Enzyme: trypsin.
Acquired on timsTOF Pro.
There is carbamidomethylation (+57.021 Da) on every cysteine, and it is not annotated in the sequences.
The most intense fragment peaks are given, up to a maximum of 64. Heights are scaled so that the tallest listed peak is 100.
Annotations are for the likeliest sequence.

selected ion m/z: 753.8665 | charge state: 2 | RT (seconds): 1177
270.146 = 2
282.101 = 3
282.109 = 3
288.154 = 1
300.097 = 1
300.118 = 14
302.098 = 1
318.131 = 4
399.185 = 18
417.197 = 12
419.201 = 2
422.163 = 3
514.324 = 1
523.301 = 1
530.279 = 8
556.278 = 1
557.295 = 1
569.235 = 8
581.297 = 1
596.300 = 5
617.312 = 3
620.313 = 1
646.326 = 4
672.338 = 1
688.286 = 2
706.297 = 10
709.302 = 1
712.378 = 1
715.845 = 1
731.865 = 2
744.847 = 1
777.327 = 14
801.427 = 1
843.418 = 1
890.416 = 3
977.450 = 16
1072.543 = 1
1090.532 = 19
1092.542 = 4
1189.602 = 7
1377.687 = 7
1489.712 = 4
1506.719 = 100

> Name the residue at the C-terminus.
K = lysine.

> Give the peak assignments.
{"422.163": "y(3)", "569.235": "y(4)", "706.297": "y(5)", "777.327": "y(6)", "890.416": "y(7)", "977.450": "y(8)", "1090.532": "y(9)", "1189.602": "y(10)", "1377.687": "y(12)", "318.131": "b(3)", "417.197": "b(4)", "530.279": "b(5)", "617.312": "b(6)", "801.427": "b(8)", "688.286": "y(5)-H2O", "300.118": "b(3)-H2O", "399.185": "b(4)-H2O", "712.378": "b(7)-H2O", "744.847": "precursor-H2O 2+", "1506.719": "precursor", "270.146": "int(STV-H2O)", "288.154": "int(STV)"}

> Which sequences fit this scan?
{"[Acetyl]-SSTVISLAHFCDK": "99%"}

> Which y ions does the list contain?
y3, y4, y5, y6, y7, y8, y9, y10 and y12.

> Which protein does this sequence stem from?
Protein LST7 (LST7, P53237), residues 2 to 14.